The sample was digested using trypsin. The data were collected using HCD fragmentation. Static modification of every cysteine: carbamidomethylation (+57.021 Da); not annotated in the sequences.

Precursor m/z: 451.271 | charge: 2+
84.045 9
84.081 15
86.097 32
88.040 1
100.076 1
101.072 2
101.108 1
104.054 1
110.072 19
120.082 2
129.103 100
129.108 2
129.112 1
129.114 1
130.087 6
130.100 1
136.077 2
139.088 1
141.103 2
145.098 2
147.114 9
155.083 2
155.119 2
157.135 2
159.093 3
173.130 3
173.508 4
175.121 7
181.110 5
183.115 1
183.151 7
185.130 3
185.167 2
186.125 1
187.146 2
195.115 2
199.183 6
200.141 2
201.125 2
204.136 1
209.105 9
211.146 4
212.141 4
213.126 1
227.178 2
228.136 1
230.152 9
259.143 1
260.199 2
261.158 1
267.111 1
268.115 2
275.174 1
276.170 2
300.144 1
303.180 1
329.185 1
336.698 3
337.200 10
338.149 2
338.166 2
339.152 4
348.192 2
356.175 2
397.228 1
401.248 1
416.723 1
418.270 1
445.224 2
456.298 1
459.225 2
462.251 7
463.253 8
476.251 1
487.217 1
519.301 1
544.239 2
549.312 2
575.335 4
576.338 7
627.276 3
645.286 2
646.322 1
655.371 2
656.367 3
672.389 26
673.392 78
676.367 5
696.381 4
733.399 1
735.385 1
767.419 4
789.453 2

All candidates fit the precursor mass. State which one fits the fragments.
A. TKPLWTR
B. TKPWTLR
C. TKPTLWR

Final answer: A, TKPLWTR. How many b and y ions does each candidate match? 7 for A, 5 for B and 5 for C.

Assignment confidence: 98%
Fragment matches:
y1	175.12
y2	276.17
y3	462.25
y4	575.34
y5	672.39
y5++	336.70
b2	230.15
y2-NH3	259.14
y3-NH3	445.22
b2-H2O	212.14
b2-NH3	213.13
imm K-NH3	84.08
imm L/I	86.10
imm K	101.11
imm R	129.11
imm W	159.09